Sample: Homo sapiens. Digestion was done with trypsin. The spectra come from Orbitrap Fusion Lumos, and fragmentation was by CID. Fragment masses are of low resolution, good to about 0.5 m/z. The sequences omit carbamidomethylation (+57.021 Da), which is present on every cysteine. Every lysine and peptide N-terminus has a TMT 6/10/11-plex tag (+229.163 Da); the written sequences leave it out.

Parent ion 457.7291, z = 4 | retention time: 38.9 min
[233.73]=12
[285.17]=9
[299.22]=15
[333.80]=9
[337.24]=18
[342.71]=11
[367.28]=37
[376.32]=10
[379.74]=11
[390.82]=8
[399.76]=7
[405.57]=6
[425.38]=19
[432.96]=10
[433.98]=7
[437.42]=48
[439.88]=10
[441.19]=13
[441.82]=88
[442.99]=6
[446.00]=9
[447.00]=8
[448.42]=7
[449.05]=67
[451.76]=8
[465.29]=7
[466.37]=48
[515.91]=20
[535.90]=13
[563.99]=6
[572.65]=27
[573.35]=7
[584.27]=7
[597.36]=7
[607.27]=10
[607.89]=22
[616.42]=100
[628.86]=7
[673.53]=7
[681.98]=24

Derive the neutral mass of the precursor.
1826.887 Da, found by subtracting 1.00728 from the m/z and multiplying the difference by 4.

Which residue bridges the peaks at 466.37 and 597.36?
A residue mass of 131.04, that of methionine (M), matches the observed gap of 130.99.

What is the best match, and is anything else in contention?
HVMSNTGNWM[Oxidation]HIR
Certainty: firm

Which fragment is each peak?
b2++ 233.73
b3++ 299.22
b4++ 342.71
b1 367.28
y5++ 379.74
b5++ 399.76
y3 425.38
b2-H2O 448.42
y7++ 465.29
b2 466.37
y8++ 515.91
b8++ 535.90
y9-H2O++ 563.99
b3 597.36
y10++ 616.42
b9++ 628.86
y11++ 681.98

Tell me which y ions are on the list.
y3, y5, y7, y8, y10 and y11.

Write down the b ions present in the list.
b1, b2, b3, b4, b5, b8 and b9.

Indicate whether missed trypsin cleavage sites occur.
None were missed.

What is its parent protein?
Nucleoporin NUP35 (NUP35, Q8NFH5), residues 202 to 214.